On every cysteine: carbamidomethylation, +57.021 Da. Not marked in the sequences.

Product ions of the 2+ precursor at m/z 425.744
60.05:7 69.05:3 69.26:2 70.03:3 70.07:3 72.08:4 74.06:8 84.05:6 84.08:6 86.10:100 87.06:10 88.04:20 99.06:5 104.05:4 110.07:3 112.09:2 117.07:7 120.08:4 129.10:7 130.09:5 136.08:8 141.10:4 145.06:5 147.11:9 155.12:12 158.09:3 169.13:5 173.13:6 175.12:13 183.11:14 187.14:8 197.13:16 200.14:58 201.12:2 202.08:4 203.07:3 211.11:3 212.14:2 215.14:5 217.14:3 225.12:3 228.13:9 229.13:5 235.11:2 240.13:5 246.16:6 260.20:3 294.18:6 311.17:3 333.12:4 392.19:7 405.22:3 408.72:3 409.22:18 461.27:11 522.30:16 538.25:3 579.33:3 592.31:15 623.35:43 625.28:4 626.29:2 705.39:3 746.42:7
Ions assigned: 175.12 [y1 +R], 246.16 [y2 +A], 409.22 [y3 +Y], 522.30 [y4 +I], 623.35 [y5 +T], 228.13 [b2 +NL], 158.09 [y1-NH3], 229.13 [y2-NH3], 392.19 [y3-NH3], 211.11 [b2-NH3], 311.17 [b3-H2O], 87.06 [a1], 200.14 [a2], 187.14 [LT-CO internal], 197.13 [LT-H2O internal], 215.14 [LT internal], 235.11 [YA internal], 74.06 [immonium T], 86.10 [immonium L/I], 112.09 [immonium R-NH3], 136.08 [immonium Y]
Best match: NLTIYAR [almost certain, 99%]
Calculated monoisotopic mass: 849.4709 Da
Cleavages seen: 5 of 6
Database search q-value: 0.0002
Precursor neutral mass: 849.473 Da
Residues whose order the peaks leave open: N1-L2

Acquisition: Protein digestion was performed with trypsin. Fragmentation by HCD.